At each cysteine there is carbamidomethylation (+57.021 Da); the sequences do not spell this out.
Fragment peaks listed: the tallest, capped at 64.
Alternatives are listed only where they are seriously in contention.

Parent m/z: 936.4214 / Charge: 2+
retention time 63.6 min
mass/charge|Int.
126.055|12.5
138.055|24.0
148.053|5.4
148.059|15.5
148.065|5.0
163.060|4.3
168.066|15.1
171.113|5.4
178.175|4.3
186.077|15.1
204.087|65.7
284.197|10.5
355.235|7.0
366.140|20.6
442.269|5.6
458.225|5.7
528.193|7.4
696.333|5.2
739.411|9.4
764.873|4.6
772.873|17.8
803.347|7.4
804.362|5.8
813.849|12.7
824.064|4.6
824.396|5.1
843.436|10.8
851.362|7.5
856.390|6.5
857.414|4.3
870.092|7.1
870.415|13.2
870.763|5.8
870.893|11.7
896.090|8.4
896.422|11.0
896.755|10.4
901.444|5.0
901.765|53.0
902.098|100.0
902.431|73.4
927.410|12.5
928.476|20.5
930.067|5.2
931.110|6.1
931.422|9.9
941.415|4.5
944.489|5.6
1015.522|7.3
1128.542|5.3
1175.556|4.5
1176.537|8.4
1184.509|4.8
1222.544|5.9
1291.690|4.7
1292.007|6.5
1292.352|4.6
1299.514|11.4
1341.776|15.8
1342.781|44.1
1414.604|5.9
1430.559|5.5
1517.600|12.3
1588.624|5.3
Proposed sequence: AVLASMDNENMHTPDIGG [near certain]
Molecular formula: C76H122N22O29S2
Monoisotopic mass: 1870.8189 Da
Matched intensity: 16%
Backbone bonds with an ion: 10 of 17
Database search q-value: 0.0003
Peptide ends: one end was not made by the enzyme
Stretches of unproven order: A1-V2, N8-E9, N10-M11, H12-T13, P14-D15, I16-G18
Marked peaks:
171.113: b2
284.197: b3
355.235: b4
442.269: b5
458.225: y5
696.333: y7
813.849: b15++
851.362: y16++
927.410: p-H2O++
931.422: b9
941.415: y9
1184.509: y11
1299.514: y12
1414.604: b13
1430.559: y13
1517.600: y14
1588.624: y15

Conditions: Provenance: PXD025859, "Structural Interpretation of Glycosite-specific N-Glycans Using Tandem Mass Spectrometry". Sample details: organism: Mus musculus; material: brain; treatment: sialidase. The digesting enzyme was trypsin. Run on Orbitrap Fusion Lumos, fragmented with HCD.